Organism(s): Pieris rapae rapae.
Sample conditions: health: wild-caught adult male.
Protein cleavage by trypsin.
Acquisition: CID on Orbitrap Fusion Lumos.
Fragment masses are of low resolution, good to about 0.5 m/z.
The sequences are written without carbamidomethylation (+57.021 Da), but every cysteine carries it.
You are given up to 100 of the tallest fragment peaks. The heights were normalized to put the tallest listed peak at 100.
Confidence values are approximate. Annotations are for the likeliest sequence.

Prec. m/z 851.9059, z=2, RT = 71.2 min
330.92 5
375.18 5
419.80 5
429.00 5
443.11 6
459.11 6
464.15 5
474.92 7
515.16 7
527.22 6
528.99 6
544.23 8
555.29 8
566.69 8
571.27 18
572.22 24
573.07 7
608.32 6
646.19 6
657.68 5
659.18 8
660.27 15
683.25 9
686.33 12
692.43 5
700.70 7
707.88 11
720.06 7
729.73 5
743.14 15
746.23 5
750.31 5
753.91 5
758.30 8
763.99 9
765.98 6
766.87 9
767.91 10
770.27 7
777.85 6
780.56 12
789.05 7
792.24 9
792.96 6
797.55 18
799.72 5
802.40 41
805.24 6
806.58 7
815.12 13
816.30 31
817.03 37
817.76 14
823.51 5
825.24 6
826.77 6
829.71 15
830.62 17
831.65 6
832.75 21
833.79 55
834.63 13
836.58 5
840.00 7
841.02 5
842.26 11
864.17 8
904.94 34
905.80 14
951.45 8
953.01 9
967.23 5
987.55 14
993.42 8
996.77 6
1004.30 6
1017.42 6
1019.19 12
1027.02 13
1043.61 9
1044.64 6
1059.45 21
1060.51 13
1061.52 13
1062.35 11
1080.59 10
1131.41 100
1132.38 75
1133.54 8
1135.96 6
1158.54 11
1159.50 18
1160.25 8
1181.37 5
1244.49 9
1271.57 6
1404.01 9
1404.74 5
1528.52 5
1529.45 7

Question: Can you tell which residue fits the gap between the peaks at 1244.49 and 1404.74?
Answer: The gap is 160.25, which matches cysteine (C) with carbamidomethylation, residue mass 160.03.

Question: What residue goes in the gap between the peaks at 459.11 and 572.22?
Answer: Gap 113.11: leucine or isoleucine (L/I), residue mass 113.08.

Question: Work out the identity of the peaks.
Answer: 375.18 y3, 571.27 y5, 686.33 y6, 817.03 y7, 1131.41 y10, 1244.49 y11, 1404.74 y12, 766.87 y13²⁺, 823.51 y14²⁺, 459.11 b4, 572.22 b5, 1528.52 b14, 555.29 b5-NH3, 544.23 a5, 573.07 b5+i

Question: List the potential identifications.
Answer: GLQCLPCGMDPVTVR
Est. probability: 0.99

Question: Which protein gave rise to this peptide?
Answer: Uncharacterized protein (PMACD_LOCUS2901, A0A821NU92, Pieris macdunnoughi), residues 25 to 39.

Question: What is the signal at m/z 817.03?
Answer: m/z 817.03 corresponds to y7, i.e. the last 7 residues (MDPVTVR), charge 1+.

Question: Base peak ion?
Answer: Peak m/z 1131.41 -> y10: the last 10 residues (PCGMDPVTVR), charge 1+.